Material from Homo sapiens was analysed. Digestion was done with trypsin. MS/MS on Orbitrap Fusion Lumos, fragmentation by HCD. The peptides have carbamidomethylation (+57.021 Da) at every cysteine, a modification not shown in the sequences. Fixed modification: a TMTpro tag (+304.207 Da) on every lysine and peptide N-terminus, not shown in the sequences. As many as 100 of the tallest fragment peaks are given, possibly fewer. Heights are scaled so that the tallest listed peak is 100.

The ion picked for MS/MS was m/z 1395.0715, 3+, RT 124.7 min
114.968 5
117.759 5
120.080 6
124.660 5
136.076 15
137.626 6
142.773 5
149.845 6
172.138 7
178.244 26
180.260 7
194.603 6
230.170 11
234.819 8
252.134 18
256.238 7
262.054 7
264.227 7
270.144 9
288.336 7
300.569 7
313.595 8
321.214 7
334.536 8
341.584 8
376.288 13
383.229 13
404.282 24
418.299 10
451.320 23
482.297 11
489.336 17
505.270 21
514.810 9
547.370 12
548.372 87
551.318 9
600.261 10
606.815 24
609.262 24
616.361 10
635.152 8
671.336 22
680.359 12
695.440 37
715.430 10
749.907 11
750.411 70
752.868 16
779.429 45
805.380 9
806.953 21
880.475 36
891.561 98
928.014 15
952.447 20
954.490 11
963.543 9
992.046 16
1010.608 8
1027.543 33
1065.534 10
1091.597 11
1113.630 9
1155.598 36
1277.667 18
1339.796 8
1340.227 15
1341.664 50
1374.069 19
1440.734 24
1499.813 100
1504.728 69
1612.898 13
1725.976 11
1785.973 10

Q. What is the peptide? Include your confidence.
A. VM[Oxidation]EVTFQGEYPATLVSQGAEIIPSGTEHPVFPK [almost certain]

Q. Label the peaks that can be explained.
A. 120.080 imm. F; 136.076 imm. Y; 252.134 PAT-H2O internal; 270.144 PAT internal; 376.288 a1; 383.229 PATL internal; 404.282 b1; 451.320 y1; 482.297 PATLV internal; 514.810 y6^2+; 548.372 y2; 551.318 b2; 609.262 PSGTEH internal; 616.361 b3-CH4SO; 680.359 b3; 695.440 y3; 715.430 b4-CH4SO; 750.411 y11^2+; 779.429 b4; 806.953 y12^2+; 880.475 b5; 891.561 y5; 928.014 y14^2+; 963.543 y15^2+; 992.046 y16^2+; 1027.543 b6; 1091.597 b7-CH4SO; 1155.598 b7; 1277.667 b9-CH4SO; 1340.227 y23^2+; 1341.664 b9; 1440.734 b10-CH4SO; 1499.813 y11; 1504.728 b10; 1612.898 y12; 1725.976 y13

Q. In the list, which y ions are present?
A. y1, y2, y3, y5, y6, y11, y12, y13, y14, y15, y16 and y23.

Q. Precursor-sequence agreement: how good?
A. Since the calculated m/z is 1395.0688, the error works out to +2.0 ppm.